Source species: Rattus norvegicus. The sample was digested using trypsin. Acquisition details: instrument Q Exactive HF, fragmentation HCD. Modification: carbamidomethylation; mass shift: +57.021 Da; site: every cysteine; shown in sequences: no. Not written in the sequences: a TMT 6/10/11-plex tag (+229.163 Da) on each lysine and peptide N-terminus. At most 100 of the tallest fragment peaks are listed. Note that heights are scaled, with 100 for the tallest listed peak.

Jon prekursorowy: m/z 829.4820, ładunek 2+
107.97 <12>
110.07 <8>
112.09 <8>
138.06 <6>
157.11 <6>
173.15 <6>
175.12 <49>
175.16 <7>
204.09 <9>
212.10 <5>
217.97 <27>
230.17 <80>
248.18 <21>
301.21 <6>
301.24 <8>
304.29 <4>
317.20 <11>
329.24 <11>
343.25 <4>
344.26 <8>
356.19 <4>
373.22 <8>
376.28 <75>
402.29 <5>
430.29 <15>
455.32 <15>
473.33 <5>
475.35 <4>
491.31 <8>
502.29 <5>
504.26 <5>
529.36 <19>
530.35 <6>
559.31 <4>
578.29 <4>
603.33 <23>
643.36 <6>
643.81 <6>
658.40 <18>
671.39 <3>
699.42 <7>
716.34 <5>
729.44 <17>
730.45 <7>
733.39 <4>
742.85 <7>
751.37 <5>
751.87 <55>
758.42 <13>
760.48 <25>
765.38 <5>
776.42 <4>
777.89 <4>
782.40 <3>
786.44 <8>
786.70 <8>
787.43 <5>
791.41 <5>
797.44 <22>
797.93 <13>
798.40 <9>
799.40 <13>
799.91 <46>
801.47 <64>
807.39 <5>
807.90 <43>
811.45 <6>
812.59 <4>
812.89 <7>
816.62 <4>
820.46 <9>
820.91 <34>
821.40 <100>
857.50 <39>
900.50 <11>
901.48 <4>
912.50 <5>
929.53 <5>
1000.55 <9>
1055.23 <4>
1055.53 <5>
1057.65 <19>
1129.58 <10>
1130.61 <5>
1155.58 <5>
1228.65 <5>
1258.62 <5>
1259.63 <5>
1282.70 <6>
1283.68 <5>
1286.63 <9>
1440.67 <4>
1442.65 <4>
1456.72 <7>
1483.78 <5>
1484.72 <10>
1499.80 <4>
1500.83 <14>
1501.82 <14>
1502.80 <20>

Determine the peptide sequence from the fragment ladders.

The precursor at m/z 829.4820, charge 2+, has a neutral mass of 1656.949 Da.

y ions in order from the C-terminus, measured from water plus a proton (19.018):
y1 376.28: +357.26 = K(+229.16)
y2 491.31: +115.03 = D
y(n) 801.47: +310.16 = a gap of unknown composition
y(n) 929.53: +128.06 = Q
y(n) 1000.55: +71.02 = A
y(n) 1228.65: +228.10 = a mass that would fit D + L/I, or E + V, or M + P, or N + N
Remainder from the last y ion to MH+: 429.31 = a gap of unknown composition

In the b series, reading runs from the N-terminus and begins at a proton (1.007):
b1 317.20: +316.19 = S with the terminal +229.16
b2 430.29: +113.09 = L/I
b3 529.36: +99.07 = V
b4 658.40: +129.04 = E
b5 729.44: +71.04 = A
b6 857.50: +128.06 = Q
b(n) 1282.70: +425.20 = a gap of unknown composition
What is left from the last b ion to MH+ less water: 357.25 = K(+229.16)

So far the sequence reads SLVEAQ[gap 310.16]DK, with masses in place of the unread parts. Leu and Ile weigh the same, so both are written L.

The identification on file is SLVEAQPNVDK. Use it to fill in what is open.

Gap 310.16 -> PNV (310.164)
Calculated mass 1656.945 Da; observed 1656.949 Da.

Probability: 0.99
Fragment assignments: intact tag 230.17; b1 317.20; y1 376.28; a2 402.29; b2 430.29; y2 491.31; b3 529.36; b4 658.40; y10(2+) 671.39; b5 729.44; y5 801.47; precursor-H2O(2+) 820.46; b6 857.50; y6-NH3 912.50; y6 929.53; y7 1000.55; y9 1228.65; b10 1282.70